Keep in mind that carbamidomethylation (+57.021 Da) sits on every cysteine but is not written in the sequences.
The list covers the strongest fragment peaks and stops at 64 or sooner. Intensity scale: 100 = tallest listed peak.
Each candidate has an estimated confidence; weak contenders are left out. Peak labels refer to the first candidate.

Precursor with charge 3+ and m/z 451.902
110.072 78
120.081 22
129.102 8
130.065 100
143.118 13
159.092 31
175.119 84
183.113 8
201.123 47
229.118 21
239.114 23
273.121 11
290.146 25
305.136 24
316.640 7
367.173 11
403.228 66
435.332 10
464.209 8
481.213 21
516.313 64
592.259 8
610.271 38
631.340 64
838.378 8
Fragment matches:
175.119  y1+
290.146  y2+
403.228  y3+
516.313  y4+
631.340  y5+
239.114  b2+
367.173  b3+
610.271  b5+
838.378  b7+
273.121  y2-NH3+
592.259  b5-H2O+
201.123  internal LD-CO
229.118  internal LD
110.072  immonium H
159.092  immonium W
Best candidate: HTQWGLDLLDR, 99%
Formula: C60H92N18O18
Theoretical neutral mass: 1352.6837 Da
Bonds covered: 8 of 10
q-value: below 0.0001
Protein: Cdc42-interacting protein 4 (TRIP10, Q15642)

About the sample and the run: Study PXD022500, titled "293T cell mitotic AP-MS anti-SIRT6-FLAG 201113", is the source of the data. Source species: Homo sapiens. The sample: strain: HEK293T; material: cells; treatment: paclitaxel (mitotic arrest); time: mitosis; medium: DMEM with 10% fetal bovine serum; extract: anti-FLAG immunoprecipitation, in-gel digest. Digestion was done with trypsin. MS instrument: Q Exactive HF | fragmentation: HCD.